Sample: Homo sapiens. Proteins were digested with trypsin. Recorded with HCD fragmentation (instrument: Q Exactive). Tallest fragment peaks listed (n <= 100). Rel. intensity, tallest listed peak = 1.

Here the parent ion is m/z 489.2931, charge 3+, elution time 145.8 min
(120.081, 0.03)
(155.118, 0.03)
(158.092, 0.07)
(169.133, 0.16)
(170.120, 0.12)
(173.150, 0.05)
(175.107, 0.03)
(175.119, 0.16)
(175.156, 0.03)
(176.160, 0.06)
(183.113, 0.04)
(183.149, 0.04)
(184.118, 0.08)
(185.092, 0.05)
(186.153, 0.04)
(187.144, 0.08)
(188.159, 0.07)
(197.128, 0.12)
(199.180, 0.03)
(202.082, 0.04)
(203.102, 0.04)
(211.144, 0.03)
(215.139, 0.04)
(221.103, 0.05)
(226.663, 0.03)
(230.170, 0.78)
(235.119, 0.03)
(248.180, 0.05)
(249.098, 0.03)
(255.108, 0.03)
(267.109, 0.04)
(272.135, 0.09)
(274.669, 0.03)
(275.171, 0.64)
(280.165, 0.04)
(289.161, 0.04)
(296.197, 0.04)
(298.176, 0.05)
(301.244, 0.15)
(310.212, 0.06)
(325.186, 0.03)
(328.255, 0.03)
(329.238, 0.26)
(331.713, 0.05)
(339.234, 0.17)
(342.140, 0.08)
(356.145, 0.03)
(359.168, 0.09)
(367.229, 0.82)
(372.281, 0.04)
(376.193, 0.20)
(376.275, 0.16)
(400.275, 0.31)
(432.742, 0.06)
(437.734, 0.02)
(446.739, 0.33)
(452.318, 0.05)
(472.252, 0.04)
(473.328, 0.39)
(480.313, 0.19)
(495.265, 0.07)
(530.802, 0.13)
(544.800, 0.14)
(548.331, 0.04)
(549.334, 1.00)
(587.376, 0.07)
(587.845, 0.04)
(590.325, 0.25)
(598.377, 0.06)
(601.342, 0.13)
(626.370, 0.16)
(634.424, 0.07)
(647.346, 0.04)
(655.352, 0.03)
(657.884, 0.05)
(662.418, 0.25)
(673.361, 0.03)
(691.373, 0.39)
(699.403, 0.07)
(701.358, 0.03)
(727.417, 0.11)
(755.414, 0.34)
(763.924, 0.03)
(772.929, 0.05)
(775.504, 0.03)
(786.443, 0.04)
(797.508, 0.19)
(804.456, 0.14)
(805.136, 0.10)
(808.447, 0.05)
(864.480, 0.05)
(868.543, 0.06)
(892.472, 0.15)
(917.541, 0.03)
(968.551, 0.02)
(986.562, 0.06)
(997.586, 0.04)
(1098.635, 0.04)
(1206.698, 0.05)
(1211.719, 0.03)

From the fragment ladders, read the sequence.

The precursor ion at m/z 489.2931 carries charge 3+, so its neutral mass is 1464.857 Da.

y series read C-terminus first; origin at water plus a proton (19.018):
y1 175.119: +156.101 = R
y2 289.161: +114.042 = N
y3 376.193: +87.032 = S
y5 590.325: +214.132 = a gap, perhaps L/I + T
y6 691.373: +101.048 = T
y7 804.456: +113.083 = L/I
y8 917.541: +113.085 = L/I
y9 986.562: +69.021 = S(-18.01)
Between the last y ion and the whole peptide (MH+): 479.30 = a gap, perhaps H + L/I, after taking off the terminal +229.16

Beginning at a proton (1.007), read the b ions from the N-terminus:
b1 367.229: +366.222 = H with the terminal +229.16
b2 480.313: +113.084 = L/I
b3 549.334: +69.021 = S(-18.01)
b4 662.418: +113.084 = L/I
b5 775.504: +113.086 = L/I

Result: [TMT6plex]-HLS[Dehydrated]LLT[214.132]SNR, incomplete where a mass is shown. L is written for L/I.

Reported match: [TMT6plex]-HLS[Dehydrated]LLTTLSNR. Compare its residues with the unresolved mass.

- TL: calculated 214.132, observed 214.132
Total: 1464.862 Da calculated, 1464.857 Da from the precursor.

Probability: 0.90
Annotation: internal LS[Dehydrated]-CO at 155.118 | y1-NH3 at 158.092 | internal TT-CO at 175.107 | y1 at 175.119 | internal LS[Dehydrated] at 183.113 | b1(2+) at 184.118 | internal TT-H2O at 185.092 | internal LT-CO at 187.144 | internal LT-H2O at 197.128 | internal SN at 202.082 | internal TT at 203.102 | internal LT at 215.139 | intact tag at 230.170 | y2-NH3 at 272.135 | b3(2+) at 275.171 | y2 at 289.161 | internal LS[Dehydrated]L at 296.197 | b4(2+) at 331.713 | a1 at 339.234 | y3-NH3 at 359.168 | b1 at 367.229 | y3 at 376.193 | a2 at 452.318 | y4-NH3 at 472.252 | b2 at 480.313 | b3 at 549.334 | y5 at 590.325 | a4 at 634.424 | b4 at 662.418 | y6-H2O at 673.361 | y6 at 691.373 | b5 at 775.504 | y7-H2O at 786.443 | y7 at 804.456 | y8 at 917.541 | y9-H2O at 968.551 | y9 at 986.562